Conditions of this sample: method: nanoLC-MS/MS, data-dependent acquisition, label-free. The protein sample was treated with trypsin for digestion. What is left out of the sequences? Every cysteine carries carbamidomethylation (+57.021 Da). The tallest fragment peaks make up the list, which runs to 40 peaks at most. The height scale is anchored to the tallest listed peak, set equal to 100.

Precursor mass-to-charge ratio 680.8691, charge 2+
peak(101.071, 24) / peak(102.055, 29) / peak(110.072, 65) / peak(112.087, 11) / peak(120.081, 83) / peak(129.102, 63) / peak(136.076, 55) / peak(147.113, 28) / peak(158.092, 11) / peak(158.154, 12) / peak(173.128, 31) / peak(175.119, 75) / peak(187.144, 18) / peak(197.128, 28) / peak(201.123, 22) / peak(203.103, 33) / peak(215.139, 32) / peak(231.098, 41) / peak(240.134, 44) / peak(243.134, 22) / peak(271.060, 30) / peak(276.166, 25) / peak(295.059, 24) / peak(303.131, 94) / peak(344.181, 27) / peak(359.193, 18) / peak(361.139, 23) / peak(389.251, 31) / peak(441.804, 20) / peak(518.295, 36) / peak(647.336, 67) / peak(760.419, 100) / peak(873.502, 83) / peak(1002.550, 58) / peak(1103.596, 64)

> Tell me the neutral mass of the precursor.
1359.724 Da, the result of (m/z minus 1.00728) times 2.

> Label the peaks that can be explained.
mz,ion
175.12,y1
276.17,y2
389.25,y3
518.30,y4
647.34,y5
760.42,y6
873.50,y7
1002.55,y8
1103.60,y9
359.19,b4
158.09,y1-17
240.13,b3-18
173.13,internal-SI-28
187.14,internal-IT-28
197.13,internal-IT-18
201.12,internal-SI
203.10,internal-TE-28
215.14,internal-IT
231.10,internal-TE
243.13,internal-EL
344.18,internal-ITE
102.06,Imm-E
112.09,Imm-R-17

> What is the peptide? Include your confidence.
1) GSITELLEEITR | 0.99

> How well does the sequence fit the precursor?
The computed m/z is 680.8696; the error is therefore -0.7 ppm.